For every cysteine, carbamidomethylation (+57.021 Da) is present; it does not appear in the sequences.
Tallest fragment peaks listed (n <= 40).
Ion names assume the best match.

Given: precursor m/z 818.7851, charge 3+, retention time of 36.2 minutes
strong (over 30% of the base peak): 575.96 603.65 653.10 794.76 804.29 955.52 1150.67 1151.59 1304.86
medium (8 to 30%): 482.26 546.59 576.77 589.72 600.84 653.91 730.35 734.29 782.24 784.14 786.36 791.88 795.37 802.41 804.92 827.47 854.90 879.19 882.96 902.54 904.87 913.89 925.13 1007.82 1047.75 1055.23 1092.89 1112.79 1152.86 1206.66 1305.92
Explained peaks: [(546.59, "y5"), (794.76, "y7"), (1150.67, "y11"), (575.96, "y11 2+"), (1092.89, "b10"), (603.65, "b11 2+"), (1304.86, "b12"), (653.10, "b12 2+"), (730.35, "b14 2+"), (904.87, "b17 2+"), (955.52, "b18 2+"), (1055.23, "b20 2+"), (1151.59, "y11 iso1"), (1305.92, "b12 iso1")]
Peptide: VVVPEKLDLVLVPGMAFTEAGNR, 90%
Modified residues: none
Precursor error: -0.7 ppm
Intensity explained: 57%
Bonds covered: 8 of 22
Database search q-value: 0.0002
Protein match: 5-formyltetrahydrofolate cyclo-ligase (B2M23_00235, A0AAC9QR72)
Protein positions: 109-131
Observed mass: 2453.333 Da

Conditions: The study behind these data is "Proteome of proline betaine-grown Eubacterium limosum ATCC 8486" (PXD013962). Sample species: Eubacterium limosum. The sample: strain: ATCC 8486; material: cells; medium: defined medium with 50 mM proline betaine; treatment: growth substrate proline betaine. Cleaved with trypsin. Source instrument: Orbitrap Fusion. Low-resolution MS/MS; allow 0.5 m/z on fragment masses.